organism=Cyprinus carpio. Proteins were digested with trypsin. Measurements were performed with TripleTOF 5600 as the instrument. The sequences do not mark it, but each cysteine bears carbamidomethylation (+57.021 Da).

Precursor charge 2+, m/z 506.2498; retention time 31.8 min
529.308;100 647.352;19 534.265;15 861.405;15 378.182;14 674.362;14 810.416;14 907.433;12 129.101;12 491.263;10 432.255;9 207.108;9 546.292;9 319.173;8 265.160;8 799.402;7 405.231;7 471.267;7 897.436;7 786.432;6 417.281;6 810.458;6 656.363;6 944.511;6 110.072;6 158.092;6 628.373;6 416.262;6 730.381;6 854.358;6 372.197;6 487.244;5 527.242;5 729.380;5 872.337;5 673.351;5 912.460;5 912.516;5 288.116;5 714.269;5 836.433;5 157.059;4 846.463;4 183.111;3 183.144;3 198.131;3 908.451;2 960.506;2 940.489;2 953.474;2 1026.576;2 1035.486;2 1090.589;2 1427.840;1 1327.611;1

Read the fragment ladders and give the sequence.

A neutral mass of 1010.485 Da follows from the precursor at m/z 506.2498 with charge 2+.

y-ion ladder, read starting at the C-terminus, from H2O plus a proton (19.018):
y ion 405.231: +386.213 = a gap that this step does not resolve
y ion 534.265: +129.034 = E
y ion 647.352: +113.087 = L/I
y ion 810.416: +163.064 = Y
y ion 897.436: +87.020 = S
End of the y ladder to MH+: 114.06 = N

Partial sequence: NSYLE(386.213 Da). L stands for leucine or isoleucine, which have the same mass.

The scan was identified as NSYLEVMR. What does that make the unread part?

- VMR: calculated 386.210, observed 386.213
The peptide's calculated mass is 1010.486 Da.

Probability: 99%
Peak assignments: 647.35 = y5; 534.27 = y4; 810.42 = y6; 405.23 = y3; 897.44 = y7; 158.09 = y1-NH3